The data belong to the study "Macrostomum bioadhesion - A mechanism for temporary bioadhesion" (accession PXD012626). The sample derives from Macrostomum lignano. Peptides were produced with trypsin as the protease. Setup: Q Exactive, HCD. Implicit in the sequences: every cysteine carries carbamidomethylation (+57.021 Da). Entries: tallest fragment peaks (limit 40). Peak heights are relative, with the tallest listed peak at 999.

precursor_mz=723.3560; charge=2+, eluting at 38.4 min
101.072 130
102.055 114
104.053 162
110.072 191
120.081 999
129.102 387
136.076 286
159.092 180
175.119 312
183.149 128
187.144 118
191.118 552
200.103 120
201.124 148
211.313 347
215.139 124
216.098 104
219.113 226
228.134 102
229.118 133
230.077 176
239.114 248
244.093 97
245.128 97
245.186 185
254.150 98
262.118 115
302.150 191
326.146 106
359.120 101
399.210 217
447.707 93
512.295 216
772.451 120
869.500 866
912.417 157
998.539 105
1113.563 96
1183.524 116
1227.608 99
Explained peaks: 102.055 (immonium E) | 110.072 (immonium H) | 120.081 (immonium F) | 175.119 (y1) | 191.118 (a2) | 201.124 (internal LS) | 219.113 (b2) | 230.077 (internal ND) | 245.128 (internal PF) | 262.118 (internal FN) | 359.120 (internal NDE) | 399.210 (y3) | 512.295 (y4) | 772.451 (y6) | 869.500 (y7) | 998.539 (y8) | 1113.563 (y9) | 1227.608 (y10)
Sequence: AFNDEPFILSHR, strong, 90%
Mods: none
Monoisotopic mass: 1444.7099 Da
Precursor mass error: -8.6 ppm
Share of listed intensity explained: 57%
Bond coverage: 8 of 11
Taxon: Macrostomum lignano